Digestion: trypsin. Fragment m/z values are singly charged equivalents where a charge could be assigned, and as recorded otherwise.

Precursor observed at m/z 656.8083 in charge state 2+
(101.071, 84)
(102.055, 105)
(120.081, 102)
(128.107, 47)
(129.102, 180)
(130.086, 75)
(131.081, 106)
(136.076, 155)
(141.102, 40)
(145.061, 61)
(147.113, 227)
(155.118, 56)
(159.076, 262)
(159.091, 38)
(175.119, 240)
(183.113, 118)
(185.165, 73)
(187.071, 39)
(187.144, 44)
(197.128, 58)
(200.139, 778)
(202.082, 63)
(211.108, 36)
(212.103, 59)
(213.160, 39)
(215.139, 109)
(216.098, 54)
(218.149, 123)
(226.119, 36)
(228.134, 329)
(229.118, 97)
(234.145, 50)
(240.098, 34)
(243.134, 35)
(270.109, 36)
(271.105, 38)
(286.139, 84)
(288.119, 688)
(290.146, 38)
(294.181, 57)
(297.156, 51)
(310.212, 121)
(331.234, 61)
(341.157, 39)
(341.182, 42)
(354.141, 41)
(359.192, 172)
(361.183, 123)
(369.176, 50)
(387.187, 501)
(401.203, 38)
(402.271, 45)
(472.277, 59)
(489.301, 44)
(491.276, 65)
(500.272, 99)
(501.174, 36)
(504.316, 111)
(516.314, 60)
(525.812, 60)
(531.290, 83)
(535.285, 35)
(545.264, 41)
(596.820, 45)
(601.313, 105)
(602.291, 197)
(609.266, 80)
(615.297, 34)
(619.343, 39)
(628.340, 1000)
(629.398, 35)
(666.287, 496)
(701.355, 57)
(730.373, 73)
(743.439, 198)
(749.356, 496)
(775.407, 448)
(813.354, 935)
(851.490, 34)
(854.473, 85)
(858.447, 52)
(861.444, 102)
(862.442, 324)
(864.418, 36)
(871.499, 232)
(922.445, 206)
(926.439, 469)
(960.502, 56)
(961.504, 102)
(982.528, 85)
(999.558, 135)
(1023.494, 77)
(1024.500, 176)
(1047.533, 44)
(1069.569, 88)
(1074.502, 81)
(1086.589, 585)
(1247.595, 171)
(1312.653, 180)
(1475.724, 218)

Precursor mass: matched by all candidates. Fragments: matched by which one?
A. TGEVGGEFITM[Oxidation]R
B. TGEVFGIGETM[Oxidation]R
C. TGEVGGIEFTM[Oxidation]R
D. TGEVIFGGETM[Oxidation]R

D, TGEVIFGGETM[Oxidation]R. Matched b and y ion counts: 5 for A, 6 for B, 5 for C and 9 for D.

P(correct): 0.90
Ions assigned: imm E at 102.055; imm F at 120.081; a2 at 131.081; b2 at 159.076; y1 at 175.119; b3-H2O at 270.109; GEV internal at 286.139; b3 at 288.119; a4 at 359.192; b4-H2O at 369.176; b4 at 387.187; a5 at 472.277; b5 at 500.272; y5-CH4SO at 545.264; y6-CH4SO at 602.291; y5 at 609.266; y6 at 666.287; y7-CH4SO at 749.356; y7 at 813.354; y8-CH4SO at 862.442; y8 at 926.439; y9-CH4SO at 961.504; b11-CH4SO at 1074.502